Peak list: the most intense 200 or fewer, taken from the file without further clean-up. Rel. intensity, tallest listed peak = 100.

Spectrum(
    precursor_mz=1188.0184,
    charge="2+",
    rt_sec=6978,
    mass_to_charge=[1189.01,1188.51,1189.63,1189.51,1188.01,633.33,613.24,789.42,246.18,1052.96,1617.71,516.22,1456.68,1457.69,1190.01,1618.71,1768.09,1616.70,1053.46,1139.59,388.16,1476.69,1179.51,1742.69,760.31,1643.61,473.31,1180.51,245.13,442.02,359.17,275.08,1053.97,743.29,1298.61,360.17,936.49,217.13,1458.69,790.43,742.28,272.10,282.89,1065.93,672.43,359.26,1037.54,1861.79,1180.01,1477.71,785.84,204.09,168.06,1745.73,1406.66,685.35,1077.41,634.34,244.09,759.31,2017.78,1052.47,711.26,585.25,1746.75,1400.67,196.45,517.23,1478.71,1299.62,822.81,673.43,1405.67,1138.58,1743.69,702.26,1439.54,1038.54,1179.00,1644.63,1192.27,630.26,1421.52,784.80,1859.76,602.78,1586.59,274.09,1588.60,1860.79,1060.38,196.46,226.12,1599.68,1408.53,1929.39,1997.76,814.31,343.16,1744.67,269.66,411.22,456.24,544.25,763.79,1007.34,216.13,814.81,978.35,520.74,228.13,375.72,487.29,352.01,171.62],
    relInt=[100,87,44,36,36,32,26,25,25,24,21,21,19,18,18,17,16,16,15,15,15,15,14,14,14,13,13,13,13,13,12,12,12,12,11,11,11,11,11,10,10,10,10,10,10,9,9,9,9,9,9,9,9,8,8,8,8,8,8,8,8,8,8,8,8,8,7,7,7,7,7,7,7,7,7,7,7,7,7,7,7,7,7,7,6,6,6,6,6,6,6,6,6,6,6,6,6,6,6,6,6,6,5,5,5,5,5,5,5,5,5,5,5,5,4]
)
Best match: C(pyrocam)KPFNEC(cam)GTC(cam)TTFGVC(cam)NIVK (confidence 75%)
Measured neutral mass: 2374.022 Da
Fragment assignments:
217.13	int(PF-28)
228.13	int(NI)
244.09	int(NE)
245.13	int(PF)
246.18	y2
272.10	b2
275.08	int(C(cam)N)
359.17	int(PFN)
359.26	y3
388.16	int(C(cam)NI)
473.31	y4
516.22	b4
517.23	b4+i
613.24	b5-17
630.26	b5
633.33	y5
634.34	y5+i
711.26	b12-18^2
742.28	b6-17
759.31	b6
784.80	b13-18^2
789.42	y7
790.43	y7+i
936.49	y8
1037.54	y9
1038.54	y9+i
1052.47	y18^2
1060.38	b9-17
1077.41	b9
1138.58	y10
1179.00	precursor-18^2
1179.51	precursor-17^2
1180.01	precursor-17^2+i
1180.51	precursor-17^2+2i
1188.01	precursor^2
1188.51	precursor^2+i
1189.01	precursor^2+2i
1189.51	precursor^2+3i
1298.61	y11
1299.62	y11+i
1421.52	b12-18
1439.54	b12
1456.68	y13
1457.69	y13+i
1458.69	y13+2i
1586.59	b13
1599.68	y14-17
1616.70	y14
1617.71	y14+i
1618.71	y14+2i
1643.61	b14
1742.69	b15
1743.69	b15+i

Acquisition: Derived from Sparus aurata. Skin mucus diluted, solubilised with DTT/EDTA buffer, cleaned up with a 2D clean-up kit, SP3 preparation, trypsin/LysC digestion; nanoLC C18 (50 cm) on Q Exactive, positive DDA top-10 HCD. Sample conditions: material: skin mucus; treatment: hypoxia. Protease used: trypsin. MS/MS acquired on Q Exactive.